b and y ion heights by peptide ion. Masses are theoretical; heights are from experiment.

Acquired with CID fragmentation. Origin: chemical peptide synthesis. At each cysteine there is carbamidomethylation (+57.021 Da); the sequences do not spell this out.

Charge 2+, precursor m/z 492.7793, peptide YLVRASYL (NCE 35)
    (277.155, 0.40) [b2]
    (295.165, 0.29) [y2]
    (345.700, 0.01) [b6^2]
    (376.223, 0.05) [b3]
    (382.197, 0.04) [y3]
    (427.232, 0.25) [b7^2]
    (453.234, 0.05) [y4]
    (532.324, 0.12) [b4]
    (603.361, 0.08) [b5]
    (609.336, 0.21) [y5]
    (690.393, 0.42) [b6]
    (708.404, 1.00) [y6]
    (821.488, 0.05) [y7]
    (853.457, 0.56) [b7]

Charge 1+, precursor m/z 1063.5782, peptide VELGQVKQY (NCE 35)
    (310.140, 0.01) [y2]
    (438.235, 0.11) [y3]
    (527.282, 0.08) [b5]
    (537.303, 0.06) [y4]
    (626.351, 0.21) [b6]
    (722.383, 0.07) [y6]
    (754.446, 0.12) [b7]
    (835.467, 0.29) [y7]
    (882.504, 1.00) [b8]
    (964.510, 0.02) [y8]

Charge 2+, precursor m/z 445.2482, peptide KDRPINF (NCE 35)
    (166.086, 0.35) [y1]
    (244.129, 0.11) [b2]
    (249.145, 0.08) [b4^2]
    (280.129, 0.11) [y2]
    (362.709, 1.00) [b6^2]
    (400.230, 0.11) [b3]
    (490.266, 0.11) [y4]
    (610.367, 0.19) [b5]
    (646.367, 0.30) [y5]
    (724.410, 0.19) [b6]
    (761.394, 0.35) [y6]

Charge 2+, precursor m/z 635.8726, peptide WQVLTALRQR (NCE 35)
    (303.178, 0.24) [y2]
    (315.145, 1.00) [b2]
    (322.204, 0.01) [y5^2]
    (372.727, 0.04) [y6^2]
    (414.214, 0.52) [b3]
    (429.269, 0.21) [y7^2]
    (459.279, 0.08) [y3]
    (478.804, 0.31) [y8^2]
    (484.787, 0.04) [b8^2]
    (527.298, 0.08) [b4]
    (542.833, 0.23) [y9^2]
    (548.817, 0.08) [b9^2]
    (572.363, 0.17) [y4]
    (643.400, 0.10) [y5]
    (699.382, 0.06) [b6]
    (744.448, 0.35) [y6]
    (812.466, 0.03) [b7]
    (857.532, 0.35) [y7]
    (956.600, 0.37) [y8]
    (968.568, 0.35) [b8]
    (1084.659, 0.03) [y9]
    (1096.626, 0.46) [b9]

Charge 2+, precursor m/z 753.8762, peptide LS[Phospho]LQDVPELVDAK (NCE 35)
    (218.150, 0.02) [y2]
    (281.090, 0.01) [b2]
    (333.177, 0.07) [y3]
    (394.174, 0.01) [b3]
    (432.245, 0.04) [y4]
    (522.232, 0.04) [b4]
    (545.329, 0.05) [y5]
    (557.293, 0.02) [y10^2]
    (613.835, 0.03) [y11^2]
    (637.259, 0.06) [b5]
    (674.372, 0.05) [y6]
    (697.334, 0.08) [y12^2]
    (736.328, 0.21) [b6]
    (771.425, 1.00) [y7]
    (870.493, 0.13) [y8]
    (962.423, 0.01) [b8]
    (985.520, 0.15) [y9]
    (1075.507, 0.01) [b9]
    (1113.579, 0.05) [y10]
    (1174.576, 0.03) [b10]
    (1226.663, 0.02) [y11]
    (1289.602, 0.03) [b11]

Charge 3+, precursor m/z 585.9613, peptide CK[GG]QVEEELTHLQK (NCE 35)
    (194.631, 0.03) [y3^2]
    (263.161, 0.09) [y4^2]
    (266.121, 0.03) [b3^2]
    (275.171, 0.12) [y2]
    (313.685, 0.13) [y5^2]
    (315.655, 0.04) [b4^2]
    (370.227, 0.22) [y6^2]
    (380.176, 0.07) [b5^2]
    (388.255, 0.39) [y3]
    (403.176, 0.17) [b2]
    (434.748, 0.21) [y7^2]
    (444.698, 0.14) [b6^2]
    (499.269, 0.41) [y8^2]
    (509.219, 0.18) [b7^2]
    (525.314, 0.56) [y4]
    (531.234, 0.16) [b3]
    (563.791, 0.45) [y9^2]
    (565.761, 0.23) [b8^2]
    (613.325, 0.46) [y10^2]
    (616.285, 0.08) [b9^2]
    (626.362, 1.00) [y5]
    (630.303, 0.18) [b4]
    (677.354, 0.70) [y11^2]
    (684.814, 0.21) [b10^2]
    (739.446, 0.62) [y6]
    (741.356, 0.56) [b11^2]
    (759.345, 0.24) [b5]
    (798.423, 0.11) [y12^2]
    (805.386, 1.00) [b12^2]
    (868.489, 0.30) [y7]
    (888.388, 0.12) [b6]
    (997.531, 0.22) [y8]
    (1017.431, 0.22) [b7]
    (1126.574, 0.03) [y9]
    (1130.515, 0.03) [b8]
    (1225.642, 0.01) [y10]
    (1231.562, 0.02) [b9]

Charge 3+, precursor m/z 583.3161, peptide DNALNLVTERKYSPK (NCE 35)
    (230.077, 0.24) [b2]
    (244.166, 0.09) [y2]
    (301.114, 0.19) [b3]
    (331.198, 0.01) [y3]
    (389.732, 0.04) [y6^2]
    (414.198, 0.04) [b4]
    (454.253, 0.03) [y7^2]
    (494.261, 0.04) [y4]
    (504.777, 0.14) [y8^2]
    (528.241, 0.02) [b5]
    (554.311, 0.30) [y9^2]
    (563.796, 0.04) [b10^2]
    (610.854, 0.23) [y10^2]
    (627.844, 0.01) [b11^2]
    (641.325, 0.02) [b6]
    (667.875, 1.00) [y11^2]
    (724.417, 0.89) [y12^2]
    (752.891, 0.05) [b13^2]
    (759.936, 0.95) [y13^2]
    (778.457, 0.02) [y6]
    (801.418, 0.04) [b14^2]
    (816.957, 0.03) [y14^2]

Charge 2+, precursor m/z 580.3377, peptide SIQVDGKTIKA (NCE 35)
    (201.123, 0.16) [b2]
    (218.150, 0.15) [y2]
    (309.203, 0.02) [y6^2]
    (329.182, 0.32) [b3]
    (331.234, 0.03) [y3]
    (366.716, 0.01) [y7^2]
    (428.250, 0.10) [b4]
    (432.282, 0.09) [y4]
    (471.766, 1.00) [b9^2]
    (480.280, 0.73) [y9^2]
    (535.814, 0.08) [b10^2]
    (536.822, 0.11) [y10^2]
    (543.277, 0.10) [b5]
    (560.377, 0.03) [y5]
    (600.299, 0.02) [b6]
    (617.398, 0.33) [y6]
    (728.394, 0.05) [b7]
    (732.425, 0.58) [y7]
    (829.441, 0.08) [b8]
    (831.493, 0.61) [y8]
    (942.525, 0.56) [b9]
    (959.552, 0.32) [y9]

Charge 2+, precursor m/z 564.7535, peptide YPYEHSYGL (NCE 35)
    (189.123, 0.09) [y2]
    (261.123, 0.10) [b2]
    (345.648, 0.02) [b5^2]
    (352.187, 0.08) [y3]
    (389.164, 0.07) [b6^2]
    (424.187, 0.03) [b3]
    (434.695, 0.14) [y7^2]
    (439.219, 0.05) [y4]
    (470.695, 0.19) [b7^2]
    (483.222, 1.00) [y8^2]
    (499.206, 0.30) [b8^2]
    (553.229, 0.04) [b4]
    (576.278, 0.05) [y5]
    (690.288, 0.17) [b5]
    (705.320, 0.06) [y6]
    (777.320, 0.19) [b6]
    (868.384, 0.35) [y7]
    (940.384, 0.23) [b7]
    (965.436, 0.18) [y8]
    (997.405, 0.09) [b8]

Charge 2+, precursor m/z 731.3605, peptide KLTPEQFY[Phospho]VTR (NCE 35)
    (242.186, 0.05) [b2]
    (276.167, 0.03) [y2]
    (343.234, 0.13) [b3]
    (375.235, 0.03) [y3]
    (440.287, 0.02) [b4]
    (511.721, 0.02) [y7^2]
    (544.247, 0.01) [b8^2]
    (560.247, 0.28) [y8^2]
    (569.329, 0.05) [b5]
    (593.781, 0.01) [b9^2]
    (610.771, 0.30) [y9^2]
    (618.265, 0.08) [y4]
    (644.305, 0.01) [b10^2]
    (667.313, 0.08) [y10^2]
    (697.388, 0.03) [b6]
    (765.333, 0.10) [y5]
    (844.456, 0.03) [b7]
    (893.392, 0.02) [y6]
    (1022.434, 0.10) [y7]
    (1087.486, 0.02) [b8]
    (1119.487, 1.00) [y8]
    (1186.554, 0.03) [b9]
    (1220.535, 0.25) [y9]
    (1287.602, 0.03) [b10]
    (1333.619, 0.09) [y10]

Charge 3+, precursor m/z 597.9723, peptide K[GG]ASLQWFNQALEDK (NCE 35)
    (201.111, 0.01) [b3^2]
    (257.653, 0.02) [b4^2]
    (262.140, 0.28) [y2]
    (288.155, 0.03) [y5^2]
    (314.182, 0.07) [b2]
    (321.682, 0.12) [b5^2]
    (352.185, 0.06) [y6^2]
    (391.182, 0.34) [y3]
    (401.214, 0.03) [b3]
    (409.206, 0.21) [y7^2]
    (414.722, 0.33) [b6^2]
    (482.740, 0.58) [y8^2]
    (488.256, 0.87) [b7^2]
    (504.266, 0.38) [y4]
    (514.298, 0.12) [b4]
    (545.277, 0.27) [b8^2]
    (575.304, 0.92) [y5]
    (609.307, 0.17) [b9^2]
    (639.809, 0.07) [y10^2]
    (642.357, 0.56) [b5]
    (644.825, 0.90) [b10^2]
    (701.367, 0.39) [b11^2]
    (703.362, 0.30) [y6]
    (739.867, 0.08) [y12^2]
    (765.889, 0.67) [b12^2]
    (775.386, 0.03) [y13^2]
    (817.405, 1.00) [y7]
    (823.402, 0.33) [b13^2]
    (828.436, 0.43) [b6]
    (964.473, 0.29) [y8]
    (975.505, 0.12) [b7]
    (1089.548, 0.03) [b8]
    (1150.553, 0.11) [y9]

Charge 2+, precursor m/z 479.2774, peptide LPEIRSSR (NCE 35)
    (175.119, 0.07) [y1]
    (211.144, 0.04) [b2]
    (253.146, 0.02) [y4^2]
    (262.151, 0.02) [y2]
    (309.688, 1.00) [y5^2]
    (340.187, 0.08) [b3]
    (349.183, 0.11) [y3]
    (374.209, 0.16) [y6^2]
    (422.735, 0.49) [y7^2]
    (453.271, 0.04) [b4]
    (505.284, 0.01) [y4]
    (609.372, 0.05) [b5]
    (618.368, 0.08) [y5]
    (747.411, 0.05) [y6]
    (783.436, 0.08) [b7]
    (844.464, 0.02) [y7]